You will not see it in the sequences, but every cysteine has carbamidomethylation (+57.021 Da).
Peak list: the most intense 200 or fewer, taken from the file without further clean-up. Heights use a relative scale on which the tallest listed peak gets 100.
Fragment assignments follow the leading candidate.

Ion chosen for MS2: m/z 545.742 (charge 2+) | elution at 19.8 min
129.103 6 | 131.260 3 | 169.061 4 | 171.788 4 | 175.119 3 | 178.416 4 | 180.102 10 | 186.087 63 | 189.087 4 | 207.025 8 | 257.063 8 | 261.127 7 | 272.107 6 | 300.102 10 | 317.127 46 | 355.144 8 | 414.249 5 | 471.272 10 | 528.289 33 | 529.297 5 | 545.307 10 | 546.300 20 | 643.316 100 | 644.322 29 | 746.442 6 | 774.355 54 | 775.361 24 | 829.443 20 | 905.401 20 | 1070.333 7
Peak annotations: 643.316 is y7 | 186.087 is b2 | 774.355 is y8 | 317.127 is b3 | 528.289 is y6 | 644.322 is y7 isotope | 775.361 is y8 isotope | 905.401 is y9 | 300.102 is b3-NH3 | 471.272 is y5 | 529.297 is y6 isotope | 414.249 is y4 | 169.061 is b2-NH3 | 175.119 is y1
Sequence: ANMMN(+0.98)GGPAAR, probability 99%
Theoretical neutral mass: 1089.4695 Da | Matched intensity: 76%

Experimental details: Source species: Homo sapiens. Tandem mass spectra were obtained by HCD.